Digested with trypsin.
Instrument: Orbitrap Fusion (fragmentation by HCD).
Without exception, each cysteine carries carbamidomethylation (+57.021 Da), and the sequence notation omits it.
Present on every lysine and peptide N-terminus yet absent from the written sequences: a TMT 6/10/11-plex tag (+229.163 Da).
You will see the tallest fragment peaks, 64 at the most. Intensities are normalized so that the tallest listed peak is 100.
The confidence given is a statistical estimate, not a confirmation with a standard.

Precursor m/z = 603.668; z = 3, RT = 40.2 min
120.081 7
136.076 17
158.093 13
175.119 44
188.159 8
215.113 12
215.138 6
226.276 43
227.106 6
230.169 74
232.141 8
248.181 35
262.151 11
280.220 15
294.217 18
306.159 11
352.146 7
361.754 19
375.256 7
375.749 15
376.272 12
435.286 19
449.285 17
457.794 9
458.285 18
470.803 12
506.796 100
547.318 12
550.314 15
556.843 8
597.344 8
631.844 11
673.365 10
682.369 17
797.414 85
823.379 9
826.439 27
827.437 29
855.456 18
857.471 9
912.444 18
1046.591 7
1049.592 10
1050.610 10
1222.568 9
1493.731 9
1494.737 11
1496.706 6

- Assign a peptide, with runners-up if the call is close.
  KYFN[+0.9840]SYTLTGR 99%

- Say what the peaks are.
  506.796 [b4++] | 797.414 [y7] | 230.169 [tag ion] | 175.119 [y1] | 912.444 [y8] | 294.217 [b1++] | 136.076 [immonium Y] | 682.369 [b7++] | 449.285 [b3++] | 550.314 [b5++] | 375.749 [b2++] | 158.093 [y1-NH3] | 215.113 [y2-NH3] | 547.318 [y5] | 631.844 [b6++] | 673.365 [b7-H2O++] | 1222.568 [y10] | 232.141 [y2] | 120.081 [immonium F] | 215.138 [int. TL]

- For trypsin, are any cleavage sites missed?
  Missed after K1; count 1.

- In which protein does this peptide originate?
  ATP synthase F(0) complex subunit k, mitochondrial (ATP5MK, Q96IX5), residues 17 to 27.

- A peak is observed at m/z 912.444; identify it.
  The ion y8 accounts for m/z 912.444: the last 8 residues (NSYTLTGR), charge 1+.